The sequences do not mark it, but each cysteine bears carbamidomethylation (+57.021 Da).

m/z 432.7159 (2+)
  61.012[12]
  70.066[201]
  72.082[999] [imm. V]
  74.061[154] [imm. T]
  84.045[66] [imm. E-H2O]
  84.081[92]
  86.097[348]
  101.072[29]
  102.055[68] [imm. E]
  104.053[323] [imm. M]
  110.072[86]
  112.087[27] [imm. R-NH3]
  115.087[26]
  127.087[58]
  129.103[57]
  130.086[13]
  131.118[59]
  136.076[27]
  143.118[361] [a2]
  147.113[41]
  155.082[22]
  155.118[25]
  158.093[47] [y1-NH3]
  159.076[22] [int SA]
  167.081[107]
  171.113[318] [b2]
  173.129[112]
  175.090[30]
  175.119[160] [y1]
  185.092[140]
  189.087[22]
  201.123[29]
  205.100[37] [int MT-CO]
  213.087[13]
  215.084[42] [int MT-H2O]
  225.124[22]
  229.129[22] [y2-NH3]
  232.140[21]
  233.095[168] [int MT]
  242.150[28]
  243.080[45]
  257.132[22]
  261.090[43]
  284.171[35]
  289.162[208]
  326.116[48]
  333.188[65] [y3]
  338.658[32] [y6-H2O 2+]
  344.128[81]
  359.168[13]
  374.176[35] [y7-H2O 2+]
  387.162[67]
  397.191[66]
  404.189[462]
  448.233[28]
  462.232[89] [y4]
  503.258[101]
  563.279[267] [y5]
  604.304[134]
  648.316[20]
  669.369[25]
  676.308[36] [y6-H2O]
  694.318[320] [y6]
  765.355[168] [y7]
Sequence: VAMTESAR [0.99]
Mods: none | Formula: C34H61N11O13S | Theoretical neutral mass: 863.4171 Da | Share of listed intensity explained: 56% | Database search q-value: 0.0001 | Taxon: Myxococcus xanthus | Measured neutral mass: 863.417 Da | Order taken from the database: S6-A7

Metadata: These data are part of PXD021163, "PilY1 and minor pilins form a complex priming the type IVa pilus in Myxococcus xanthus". Sample origin: Myxococcus xanthus DK 1622. Cells lysed in 2% SLS at 95 °C, reduced (TCEP), alkylated (iodoacetamide), acetone precipitated, trypsin digested, C18 desalted; nanoLC C18 120 min gradient on Q Exactive Plus, data-dependent MS/MS, label-free quantification (iBAQ). Recorded for this sample: strain: DK1622 derivative. Cleavage enzyme: trypsin.